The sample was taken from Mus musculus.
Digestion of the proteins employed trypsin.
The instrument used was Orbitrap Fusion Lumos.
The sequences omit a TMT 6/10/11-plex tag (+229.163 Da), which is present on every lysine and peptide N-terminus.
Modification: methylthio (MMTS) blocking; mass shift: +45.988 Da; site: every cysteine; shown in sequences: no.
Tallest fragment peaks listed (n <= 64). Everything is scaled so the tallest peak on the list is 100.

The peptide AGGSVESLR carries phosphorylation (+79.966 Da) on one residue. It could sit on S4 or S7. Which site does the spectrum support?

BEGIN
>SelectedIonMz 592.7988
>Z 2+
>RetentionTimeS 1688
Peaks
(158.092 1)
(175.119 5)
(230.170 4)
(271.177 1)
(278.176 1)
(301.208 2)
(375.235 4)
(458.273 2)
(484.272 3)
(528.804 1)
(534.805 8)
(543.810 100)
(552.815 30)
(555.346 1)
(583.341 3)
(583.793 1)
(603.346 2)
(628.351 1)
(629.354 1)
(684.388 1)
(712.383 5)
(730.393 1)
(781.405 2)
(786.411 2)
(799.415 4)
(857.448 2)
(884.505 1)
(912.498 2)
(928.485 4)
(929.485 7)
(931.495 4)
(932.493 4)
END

It is on S4, making the peptide AGGS[+79.9663]VESLR. Checked against y_3 at 375.235 and y_5 at 603.346: S4 fits, no fit for S7.

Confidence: 99%
Peak identities:
ion	m/z
y_1-NH3	158.092
y_1	175.119
tag ion	230.170
y_2-NH3	271.177
b_1	301.208
y_3	375.235
b_4-H3PO4	484.272
precursor-H3PO4++	543.810
b_5-H3PO4	583.341
precursor-H2O++	583.793
y_5	603.346
b_6-H3PO4	712.383
y_8-H3PO4	786.411
b_7-H3PO4	799.415
b_8-H3PO4	912.498